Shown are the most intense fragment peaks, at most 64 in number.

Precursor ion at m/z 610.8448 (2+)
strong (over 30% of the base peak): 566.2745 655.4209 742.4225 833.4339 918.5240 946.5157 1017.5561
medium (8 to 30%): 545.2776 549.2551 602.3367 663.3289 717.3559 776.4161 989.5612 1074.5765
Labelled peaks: {"b4+": 566.2745, "b7+": 833.4339, "y7+": 655.4209, "b9+": 1017.5561, "b8+": 946.5157, "a8+": 918.5240, "a9+": 989.5612, "b10+": 1074.5765, "precursor-NH3++": 602.3367, "b6+": 776.4161, "b5+": 663.3289}
Putative peptide: RFFDPLGLAGK, probability 0.99
PTMs: none
Calculated mass: 1219.6713 Da
Precursor mass error: +3.0 ppm
Explained intensity: 83%
Cleavages seen: 7 of 10
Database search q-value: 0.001
Neutral mass: 1219.675 Da

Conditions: Species of origin: Arabidopsis thaliana. Sample details: strain: Col-0; time: 2.5 weeks growth; medium: soil, 16 hour photoperiod. enzyme=trypsin. Spectrometer: Q Exactive.